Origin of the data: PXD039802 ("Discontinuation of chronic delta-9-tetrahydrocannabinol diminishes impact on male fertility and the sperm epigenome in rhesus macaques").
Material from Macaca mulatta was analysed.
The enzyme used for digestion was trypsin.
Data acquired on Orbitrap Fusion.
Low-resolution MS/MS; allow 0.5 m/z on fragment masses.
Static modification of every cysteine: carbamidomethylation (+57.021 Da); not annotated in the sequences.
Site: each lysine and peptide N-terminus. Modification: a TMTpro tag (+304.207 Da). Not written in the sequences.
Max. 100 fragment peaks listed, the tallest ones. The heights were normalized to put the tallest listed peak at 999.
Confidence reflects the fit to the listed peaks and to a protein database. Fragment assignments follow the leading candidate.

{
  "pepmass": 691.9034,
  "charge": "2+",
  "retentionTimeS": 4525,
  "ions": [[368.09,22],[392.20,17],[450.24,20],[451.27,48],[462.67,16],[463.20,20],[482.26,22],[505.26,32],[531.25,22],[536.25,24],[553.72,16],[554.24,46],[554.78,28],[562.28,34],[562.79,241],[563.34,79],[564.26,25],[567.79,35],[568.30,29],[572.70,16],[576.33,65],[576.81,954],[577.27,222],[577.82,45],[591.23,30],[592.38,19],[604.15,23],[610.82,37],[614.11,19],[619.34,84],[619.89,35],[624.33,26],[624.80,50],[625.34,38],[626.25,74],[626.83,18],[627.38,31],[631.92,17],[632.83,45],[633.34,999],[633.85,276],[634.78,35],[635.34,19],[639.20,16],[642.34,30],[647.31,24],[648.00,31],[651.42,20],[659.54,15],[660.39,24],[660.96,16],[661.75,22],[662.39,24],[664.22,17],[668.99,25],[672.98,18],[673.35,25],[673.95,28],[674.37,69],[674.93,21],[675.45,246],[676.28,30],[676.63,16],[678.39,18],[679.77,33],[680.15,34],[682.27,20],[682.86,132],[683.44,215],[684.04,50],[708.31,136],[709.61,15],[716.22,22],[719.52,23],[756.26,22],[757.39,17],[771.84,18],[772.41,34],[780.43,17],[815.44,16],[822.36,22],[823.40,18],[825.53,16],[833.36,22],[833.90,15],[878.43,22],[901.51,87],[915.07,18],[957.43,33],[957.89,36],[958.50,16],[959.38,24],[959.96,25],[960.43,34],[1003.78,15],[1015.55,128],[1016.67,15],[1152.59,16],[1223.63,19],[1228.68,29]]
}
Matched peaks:
- b9^2+, 633.34
- b8^2+, 576.81
- b4, 675.45
- y6, 708.31
- prec-H2O^2+, 682.86
- b7, 1015.55
- b6, 901.51
- b5, 772.41
- b3, 562.28
- b2, 505.26
- b4 M+1, 676.28
- y4, 482.26
- y8, 878.43
- b7 M+1, 1016.67
Best match: SLGLPENHIV - very high, 99%
Modifications: only the fixed ones
Share of listed intensity explained: 47%
Neutral mass: 1381.792 Da
Peptide ends: one end was not made by the enzyme